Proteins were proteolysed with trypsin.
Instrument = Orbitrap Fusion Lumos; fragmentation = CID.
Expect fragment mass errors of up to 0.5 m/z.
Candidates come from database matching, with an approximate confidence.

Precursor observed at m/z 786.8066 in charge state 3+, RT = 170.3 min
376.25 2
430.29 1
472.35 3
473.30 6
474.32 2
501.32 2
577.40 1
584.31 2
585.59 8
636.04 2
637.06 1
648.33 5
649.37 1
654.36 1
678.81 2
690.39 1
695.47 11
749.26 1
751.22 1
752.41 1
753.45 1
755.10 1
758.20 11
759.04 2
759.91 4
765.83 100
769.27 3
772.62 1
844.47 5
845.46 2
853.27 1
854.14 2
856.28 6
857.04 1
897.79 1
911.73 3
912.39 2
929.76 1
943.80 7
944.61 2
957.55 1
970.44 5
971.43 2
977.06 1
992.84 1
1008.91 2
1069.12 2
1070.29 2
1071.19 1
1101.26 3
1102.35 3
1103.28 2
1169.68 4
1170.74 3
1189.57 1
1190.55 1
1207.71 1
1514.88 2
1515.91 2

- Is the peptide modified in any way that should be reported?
  Yes. To report: a TMT 6/10/11-plex tag on the N-terminus, oxidation on M4, a TMT 6/10/11-plex tag on K13 and a TMT 6/10/11-plex tag on K15.

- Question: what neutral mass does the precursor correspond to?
  It comes to 2357.398 Da, via (m/z − 1.00728) × 3.

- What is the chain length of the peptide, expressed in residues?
  Number of residues: 15.

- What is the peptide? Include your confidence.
  [TMT6plex]-LSAM[Oxidation]PVPFTPELK[TMT6plex]PK[TMT6plex]
How sure: 99%

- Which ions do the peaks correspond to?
  472.35: y4++, 1169.68: y6, 585.59: y6++, 1514.88: y9, 758.20: y9++, 856.28: y11++, 501.32: b3, 648.33: b4, 844.47: b6, 649.37: b4 iso1, 845.46: b6 iso1, 1170.74: y6 iso1, 1515.91: y9 iso1

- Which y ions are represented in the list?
  y4, y6, y9 and y11.

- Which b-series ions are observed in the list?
  b3, b4 and b6.